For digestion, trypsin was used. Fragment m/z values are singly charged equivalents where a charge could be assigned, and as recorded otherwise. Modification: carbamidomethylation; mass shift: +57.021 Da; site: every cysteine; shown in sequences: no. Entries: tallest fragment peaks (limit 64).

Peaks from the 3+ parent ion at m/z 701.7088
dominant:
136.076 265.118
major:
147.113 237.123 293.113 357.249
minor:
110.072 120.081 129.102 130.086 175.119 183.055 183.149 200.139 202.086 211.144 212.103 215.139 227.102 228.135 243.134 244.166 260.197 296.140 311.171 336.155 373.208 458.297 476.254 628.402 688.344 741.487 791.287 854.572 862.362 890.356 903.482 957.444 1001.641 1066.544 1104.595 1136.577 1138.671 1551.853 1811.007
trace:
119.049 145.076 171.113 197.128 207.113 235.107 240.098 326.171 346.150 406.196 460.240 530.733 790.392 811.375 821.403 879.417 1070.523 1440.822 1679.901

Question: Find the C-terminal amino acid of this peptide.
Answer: Lysine, i.e. K.

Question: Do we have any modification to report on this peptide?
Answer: None.

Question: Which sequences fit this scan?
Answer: YELEQSSQHFILGLTPLK (confidence 0.99)

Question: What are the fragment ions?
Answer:
147.11  y1
260.20  y2
357.25  y3
458.30  y4
628.40  y6
741.49  y7
854.57  y8
1001.64  y9
1440.82  y13
1811.01  y16
293.11  b2
406.20  b3
129.10  y1-H2O
130.09  y1-NH3
1551.85  y14-NH3
1679.90  y15-H2O
265.12  a2
171.11  internal-LG
183.15  internal-PL-CO
197.13  internal-LT-H2O
211.14  internal-PL
215.14  internal-LT
243.13  internal-EL
110.07  imm(H)
120.08  imm(F)
136.08  imm(Y)